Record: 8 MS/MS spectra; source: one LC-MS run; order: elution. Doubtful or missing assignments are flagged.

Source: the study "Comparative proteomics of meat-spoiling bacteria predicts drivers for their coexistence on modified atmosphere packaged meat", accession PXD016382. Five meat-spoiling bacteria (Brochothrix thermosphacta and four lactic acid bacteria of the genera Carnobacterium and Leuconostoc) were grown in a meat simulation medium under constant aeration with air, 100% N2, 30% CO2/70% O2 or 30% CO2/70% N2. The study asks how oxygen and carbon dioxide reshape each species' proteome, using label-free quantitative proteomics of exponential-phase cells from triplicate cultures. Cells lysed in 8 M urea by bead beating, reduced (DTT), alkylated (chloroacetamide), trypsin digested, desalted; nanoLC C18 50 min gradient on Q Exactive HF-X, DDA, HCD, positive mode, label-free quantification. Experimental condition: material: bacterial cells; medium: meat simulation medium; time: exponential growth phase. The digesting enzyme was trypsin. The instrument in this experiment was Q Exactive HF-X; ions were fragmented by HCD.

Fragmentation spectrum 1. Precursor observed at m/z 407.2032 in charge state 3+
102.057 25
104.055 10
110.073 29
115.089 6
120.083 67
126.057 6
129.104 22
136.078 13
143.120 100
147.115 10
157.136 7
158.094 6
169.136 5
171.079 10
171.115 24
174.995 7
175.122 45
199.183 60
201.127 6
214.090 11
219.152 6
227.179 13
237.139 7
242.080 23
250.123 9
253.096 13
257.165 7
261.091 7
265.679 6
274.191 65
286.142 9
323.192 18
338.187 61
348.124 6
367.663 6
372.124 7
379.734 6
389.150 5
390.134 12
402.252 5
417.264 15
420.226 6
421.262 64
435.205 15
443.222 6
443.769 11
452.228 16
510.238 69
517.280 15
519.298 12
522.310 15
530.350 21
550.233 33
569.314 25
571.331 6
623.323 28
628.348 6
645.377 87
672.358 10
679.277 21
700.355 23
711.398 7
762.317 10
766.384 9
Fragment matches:
175.122: y1
274.191: y2
421.262: y3
522.310: y4
766.384: y6
452.228: y7^2
158.094: y1-NH3
257.165: y2-NH3
443.222: y7-H2O^2
435.205: b4-H2O
550.233: b5-H2O
679.277: b6-H2O
102.057: a1
110.073: Imm-H
120.083: Imm-F
Candidates, best first:
- ESVHDETFVR as its M+1 isotope (high, 99%)

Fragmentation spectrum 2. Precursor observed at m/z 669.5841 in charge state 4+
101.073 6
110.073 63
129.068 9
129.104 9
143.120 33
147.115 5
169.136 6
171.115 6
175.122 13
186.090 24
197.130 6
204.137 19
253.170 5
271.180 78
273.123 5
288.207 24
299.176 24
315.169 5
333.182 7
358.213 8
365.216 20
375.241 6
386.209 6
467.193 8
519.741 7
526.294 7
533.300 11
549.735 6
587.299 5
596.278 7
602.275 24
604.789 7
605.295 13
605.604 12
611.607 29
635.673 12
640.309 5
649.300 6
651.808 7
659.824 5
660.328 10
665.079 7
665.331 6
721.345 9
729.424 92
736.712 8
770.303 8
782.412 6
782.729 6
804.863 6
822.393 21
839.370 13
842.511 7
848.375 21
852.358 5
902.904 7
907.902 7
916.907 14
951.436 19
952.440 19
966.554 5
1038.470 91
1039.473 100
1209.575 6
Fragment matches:
147.115: y1
204.137: y2
333.182: y3
533.300: y5
729.424: y7
365.216: y7^2
842.511: y8
526.294: y15^3
635.673: y18^3
736.712: y21^3
467.193: b4
770.303: b7
549.735: b10^2
804.863: b15^2
848.375: b16^2
916.907: b17^2
611.607: b17^3
649.300: b18^3
129.104: y1-H2O
315.169: y3-H2O
839.370: b16-H2O^2
907.902: b17-H2O^2
665.079: prec-NH3^4
110.073: Imm-H
665.331: prec-NH3^4 M+1
Candidates, best first:
- DDVHTSDGRDPELNGSHIPVSIEGK as its M+1 isotope (fairly high, 90%)

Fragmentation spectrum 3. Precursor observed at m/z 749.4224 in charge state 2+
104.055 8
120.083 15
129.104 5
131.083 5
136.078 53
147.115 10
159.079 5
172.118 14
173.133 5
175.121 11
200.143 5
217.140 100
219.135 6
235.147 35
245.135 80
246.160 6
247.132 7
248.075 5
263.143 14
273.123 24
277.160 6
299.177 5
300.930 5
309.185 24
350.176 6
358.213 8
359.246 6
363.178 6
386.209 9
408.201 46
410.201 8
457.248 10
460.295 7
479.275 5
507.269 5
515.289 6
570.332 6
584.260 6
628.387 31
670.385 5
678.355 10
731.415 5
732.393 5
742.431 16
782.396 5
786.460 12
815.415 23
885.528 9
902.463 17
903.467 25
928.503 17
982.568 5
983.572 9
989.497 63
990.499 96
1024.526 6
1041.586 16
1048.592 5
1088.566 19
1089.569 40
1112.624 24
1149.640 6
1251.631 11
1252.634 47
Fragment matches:
147.115: y1
515.289: y5
678.355: y6
815.415: y7
928.503: y8
1041.586: y9
1112.624: y10
670.385: y12^2
159.079: b2
273.123: b3
386.209: b4
457.248: b5
570.332: b6
129.104: y1-H2O
131.083: a2
358.213: a4
299.177: int ANI
136.078: Imm-Y
Candidates, best first:
- SANIALIHYT[Dehydrated]DGIK (low, 45%)
- SANIALIHYTD[Dehydrated]GIK (low, 40%)
The fragments leave the site open.

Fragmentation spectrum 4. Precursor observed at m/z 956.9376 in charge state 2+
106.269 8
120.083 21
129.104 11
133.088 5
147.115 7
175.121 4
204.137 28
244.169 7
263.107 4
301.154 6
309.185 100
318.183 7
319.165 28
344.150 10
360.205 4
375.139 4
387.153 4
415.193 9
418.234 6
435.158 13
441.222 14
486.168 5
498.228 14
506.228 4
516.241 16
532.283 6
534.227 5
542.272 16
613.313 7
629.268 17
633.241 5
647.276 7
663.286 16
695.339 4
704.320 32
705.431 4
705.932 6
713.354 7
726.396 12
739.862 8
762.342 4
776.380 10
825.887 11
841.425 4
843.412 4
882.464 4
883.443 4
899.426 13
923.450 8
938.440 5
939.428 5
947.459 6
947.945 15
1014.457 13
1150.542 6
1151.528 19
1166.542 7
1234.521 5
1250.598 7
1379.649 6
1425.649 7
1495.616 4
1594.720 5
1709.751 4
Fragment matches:
147.115: y1
204.137: y2
319.165: y3
418.234: y4
532.283: y5
1151.528: y10
1250.598: y11
1379.649: y12
739.862: y13^2
825.887: y15^2
263.107: b2
435.158: b4
534.227: b5
762.342: b7
1234.521: b11
1594.720: b14
129.104: y1-H2O
301.154: y3-H2O
344.150: int DVE
120.083: Imm-F
Candidates, best first:
- FDGDVEVHDGYFNVN[Deamidated]GK (high, 98%)

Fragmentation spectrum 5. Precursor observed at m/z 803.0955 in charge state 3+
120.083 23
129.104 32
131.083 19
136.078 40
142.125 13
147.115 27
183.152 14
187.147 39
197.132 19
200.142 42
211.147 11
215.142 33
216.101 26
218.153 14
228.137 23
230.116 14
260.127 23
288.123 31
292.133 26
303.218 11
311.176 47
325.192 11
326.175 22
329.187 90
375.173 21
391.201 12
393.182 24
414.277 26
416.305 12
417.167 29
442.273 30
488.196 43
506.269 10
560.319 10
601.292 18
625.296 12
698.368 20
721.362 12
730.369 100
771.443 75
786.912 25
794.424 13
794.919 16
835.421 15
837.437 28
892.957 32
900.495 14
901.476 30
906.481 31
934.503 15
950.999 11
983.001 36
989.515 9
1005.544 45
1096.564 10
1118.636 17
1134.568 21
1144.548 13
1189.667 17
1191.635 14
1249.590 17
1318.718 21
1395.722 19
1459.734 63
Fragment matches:
147.115: y1
303.218: y2
416.305: y3
771.443: y6
900.495: y7
1134.568: y9
1249.590: y10
625.296: y10^2
1459.734: y12
730.369: y12^2
786.912: y13^2
837.437: y14^2
901.476: y15^2
983.001: y16^2
1096.564: y18^2
215.142: b2
329.187: b3
442.273: b4
129.104: y1-H2O
200.142: y3-NH3^2
698.368: y12-CH4SO^2
721.362: y12-H2O^2
892.957: y15-NH3^2
950.999: y16-CH4SO^2
197.132: b2-H2O
311.176: b3-H2O
187.147: a2
414.277: a4
183.152: int LP-CO
211.147: int LP
216.101: int TN
228.137: int NL
230.116: int QT
292.133: int YQ
326.175: int PID
375.173: int YQT-H2O
391.201: int NLY
393.182: int YQT
506.269: int LYQT
136.078: Imm-Y
Candidates, best first:
- LTNLYQTLPIDSM[Oxidation]EPEEIRK as its M+1 isotope (high, 99%)

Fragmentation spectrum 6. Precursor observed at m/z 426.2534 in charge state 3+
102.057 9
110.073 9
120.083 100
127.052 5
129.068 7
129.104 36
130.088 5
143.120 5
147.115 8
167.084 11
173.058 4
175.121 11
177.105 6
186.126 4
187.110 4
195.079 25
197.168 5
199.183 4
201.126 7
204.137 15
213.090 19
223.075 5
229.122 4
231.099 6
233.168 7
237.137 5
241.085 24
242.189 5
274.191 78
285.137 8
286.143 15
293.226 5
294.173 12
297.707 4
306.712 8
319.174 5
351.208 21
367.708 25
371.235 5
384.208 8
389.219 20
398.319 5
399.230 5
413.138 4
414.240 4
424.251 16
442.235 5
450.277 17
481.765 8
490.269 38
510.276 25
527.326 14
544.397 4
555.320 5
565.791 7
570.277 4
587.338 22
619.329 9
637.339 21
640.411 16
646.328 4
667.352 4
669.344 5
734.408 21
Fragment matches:
175.121: y1
274.191: y2
389.219: y3
490.269: y4
637.339: y5
319.174: y5^2
242.189: b2
527.326: b5
640.411: b6
619.329: y5-H2O
286.143: int LN[Deamidated]G
399.230: int LN[Deamidated]GL
414.240: int KLN[Deamidated]G
120.083: Imm-F
Candidates, best first:
- LKLN[Deamidated]GLFTDVR (fairly high, 95%)

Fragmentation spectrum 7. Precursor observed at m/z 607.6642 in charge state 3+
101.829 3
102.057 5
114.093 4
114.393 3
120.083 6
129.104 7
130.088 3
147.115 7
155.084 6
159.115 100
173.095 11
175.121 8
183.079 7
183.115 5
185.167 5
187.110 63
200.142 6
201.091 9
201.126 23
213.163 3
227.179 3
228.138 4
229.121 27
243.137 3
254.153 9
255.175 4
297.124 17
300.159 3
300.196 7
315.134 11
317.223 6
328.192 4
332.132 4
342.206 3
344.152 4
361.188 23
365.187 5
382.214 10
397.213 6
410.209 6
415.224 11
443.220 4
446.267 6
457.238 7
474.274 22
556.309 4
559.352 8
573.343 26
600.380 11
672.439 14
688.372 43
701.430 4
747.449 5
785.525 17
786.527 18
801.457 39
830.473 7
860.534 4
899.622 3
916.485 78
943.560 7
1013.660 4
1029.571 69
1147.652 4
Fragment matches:
147.115: y1
600.380: y5
747.449: y6
860.534: y7
1147.652: y10
229.121: b2
300.159: b3
129.104: y1-H2O
130.088: y1-NH3
201.126: a2
102.057: Imm-E
120.083: Imm-F
Candidates, best first:
- VEAEMIDTALFPDLKK as its M+1 isotope (fairly high, 90%)

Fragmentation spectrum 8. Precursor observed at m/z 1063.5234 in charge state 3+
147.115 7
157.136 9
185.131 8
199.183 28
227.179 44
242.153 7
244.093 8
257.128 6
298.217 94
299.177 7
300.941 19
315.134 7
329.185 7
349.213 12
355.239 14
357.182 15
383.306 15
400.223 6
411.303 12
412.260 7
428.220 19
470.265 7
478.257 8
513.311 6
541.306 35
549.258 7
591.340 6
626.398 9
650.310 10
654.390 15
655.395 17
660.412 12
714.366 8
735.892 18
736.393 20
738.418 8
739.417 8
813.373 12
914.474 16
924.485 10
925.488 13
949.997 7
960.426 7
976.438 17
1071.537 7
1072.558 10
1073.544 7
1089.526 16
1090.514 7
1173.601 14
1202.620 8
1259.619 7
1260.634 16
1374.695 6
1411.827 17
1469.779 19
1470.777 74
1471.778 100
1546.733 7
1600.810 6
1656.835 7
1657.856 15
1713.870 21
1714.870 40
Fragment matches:
147.115: y1
549.258: y5
650.310: y6
813.373: y7
976.438: y8
1089.526: y9
1374.695: y12
960.426: b10
329.185: y3-H2O
Candidates, best first:
- AAMNADTDGLAGIQQLAGDATLLYYTSDEAK as its M+1 isotope (fairly high, 85%)